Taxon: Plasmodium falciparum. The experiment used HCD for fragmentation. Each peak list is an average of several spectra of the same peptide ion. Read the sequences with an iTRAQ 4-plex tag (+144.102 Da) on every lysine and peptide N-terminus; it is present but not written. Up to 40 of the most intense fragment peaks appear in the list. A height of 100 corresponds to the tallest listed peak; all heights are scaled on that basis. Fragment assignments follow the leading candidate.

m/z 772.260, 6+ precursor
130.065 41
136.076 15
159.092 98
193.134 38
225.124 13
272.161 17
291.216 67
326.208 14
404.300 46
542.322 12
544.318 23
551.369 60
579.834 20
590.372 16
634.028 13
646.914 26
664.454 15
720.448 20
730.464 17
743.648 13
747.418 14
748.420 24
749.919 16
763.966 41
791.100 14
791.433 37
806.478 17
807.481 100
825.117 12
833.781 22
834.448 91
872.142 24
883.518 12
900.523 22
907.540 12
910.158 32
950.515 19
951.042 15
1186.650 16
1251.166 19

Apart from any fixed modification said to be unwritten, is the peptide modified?
The answer is no.

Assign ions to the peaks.
y1 +K at 291.216, y2 +L at 404.300, y3 +F at 551.369, y4 +I at 664.454, y6 +NE at 907.540, y7(2+) +K at 590.372, y8(2+) +L at 646.914, y9(2+) +F at 720.448, y10(2+) +S at 763.966, y11(2+) +S at 807.481, y12(2+) +W at 900.523, y13(2+) +T at 951.042, b3 +LFH at 542.322, b6 +LID at 883.518, b10(2+) at 749.919, b12(3+) +KE at 634.028, b15(3+) +ITE at 748.420, b16(2+) +E at 1186.650, b16(3+) at 791.433, b17(2+) +E at 1251.166, b17(3+) at 834.448, b18(3+) +L at 872.142, b19(3+) +N at 910.158, Imm-W at 159.092

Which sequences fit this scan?
- LFHLIDKNNDKEITEEELNTWSSFLKNEIFLK (99%)

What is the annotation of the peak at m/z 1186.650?
mz=1186.650; ion=b16(2+); description=the first 16 residues (LFHLIDKNNDKEITEE), charge 2+

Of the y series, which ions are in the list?
y1, y2, y3, y4, y6, y7, y8, y9, y10, y11, y12 and y13.

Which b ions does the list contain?
b3, b6, b10, b12, b15, b16, b17, b18 and b19.

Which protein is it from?
Endoplasmic reticulum-resident calcium binding protein (ERC, Q8IIR7), residues 67 to 98.